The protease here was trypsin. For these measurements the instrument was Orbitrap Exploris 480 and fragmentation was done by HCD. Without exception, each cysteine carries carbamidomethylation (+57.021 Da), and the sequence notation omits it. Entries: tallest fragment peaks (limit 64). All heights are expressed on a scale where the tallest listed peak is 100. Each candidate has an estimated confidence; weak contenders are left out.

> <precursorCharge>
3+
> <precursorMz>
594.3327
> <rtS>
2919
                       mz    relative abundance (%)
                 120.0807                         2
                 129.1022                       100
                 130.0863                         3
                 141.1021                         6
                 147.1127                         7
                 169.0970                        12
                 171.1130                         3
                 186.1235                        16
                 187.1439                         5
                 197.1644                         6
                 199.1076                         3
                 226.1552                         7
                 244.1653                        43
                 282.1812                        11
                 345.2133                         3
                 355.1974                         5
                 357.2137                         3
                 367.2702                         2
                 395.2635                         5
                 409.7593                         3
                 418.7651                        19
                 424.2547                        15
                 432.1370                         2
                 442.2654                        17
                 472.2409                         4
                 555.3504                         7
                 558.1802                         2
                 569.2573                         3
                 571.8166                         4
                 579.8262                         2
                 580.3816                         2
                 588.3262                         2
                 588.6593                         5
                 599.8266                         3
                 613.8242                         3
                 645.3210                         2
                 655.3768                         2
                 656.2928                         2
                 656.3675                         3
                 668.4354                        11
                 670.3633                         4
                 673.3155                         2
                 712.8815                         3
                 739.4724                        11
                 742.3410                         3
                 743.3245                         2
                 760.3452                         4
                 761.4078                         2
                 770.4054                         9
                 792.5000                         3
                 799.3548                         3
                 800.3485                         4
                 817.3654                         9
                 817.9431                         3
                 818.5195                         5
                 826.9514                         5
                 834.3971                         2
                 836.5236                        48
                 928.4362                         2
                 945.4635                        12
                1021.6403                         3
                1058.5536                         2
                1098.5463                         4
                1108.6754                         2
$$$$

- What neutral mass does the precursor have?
  1779.976 Da, i.e. (m/z − 1.00728) × 3.

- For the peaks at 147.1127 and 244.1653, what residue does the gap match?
  The peaks are 97.0526 apart, matching proline (P) with residue mass 97.0528.

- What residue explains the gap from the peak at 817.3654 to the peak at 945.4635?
  Peak-to-peak difference 128.0981; matches lysine (K), residue mass 128.0950.

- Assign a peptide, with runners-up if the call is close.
  KIDDNSSGKPALLPTPK (almost certain, 99%)

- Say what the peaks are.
  * 129.10 = y1-18
* 836.52 = y8
* 244.17 = y2
* 418.77 = y8^2
* 442.27 = y4
* 186.12 = GK internal
* 424.25 = y4-18
* 945.46 = b9
* 169.10 = PA internal
* 739.47 = y7
* 282.18 = PAL internal
* 668.44 = y6
* 817.37 = b8
* 770.41 = y15^2
* 226.16 = y2-18
* 555.35 = y5
* 147.11 = y1
* 141.10 = PA-28 internal
* 588.66 = prec-17^3
* 818.52 = y8-18
* 395.26 = PALL internal
* 826.95 = y16^2
* 670.36 = b13^2
* 760.35 = b7
* 472.24 = b4
* 800.35 = b8-17
* 199.11 = PT internal
* 613.82 = b12^2
* 357.21 = b3
* 345.21 = y3
* 409.76 = y8-18^2
* 569.26 = b5-17
* 130.09 = y1-17
* 1021.64 = y10
* 742.34 = b7-18
* 799.35 = b8-18
* 171.11 = PT-28 internal
* 817.94 = b16^2
* 928.44 = b9-17
* 673.32 = b6
* 588.33 = prec-18^3
* 432.14 = DDNS internal
* 645.32 = a6
* 1108.68 = y11
* 656.29 = b6-17
* 743.32 = b7-17
* 655.38 = y13^2

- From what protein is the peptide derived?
  E3 SUMO-protein ligase RanBP2-like (LOC113492734, A0A7E5VD10), residues 1903 to 1919.

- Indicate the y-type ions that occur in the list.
  y1, y2, y3, y4, y5, y6, y7, y8, y10, y11, y13, y15 and y16.

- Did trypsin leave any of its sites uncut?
  Number missed: 1, directly after K1.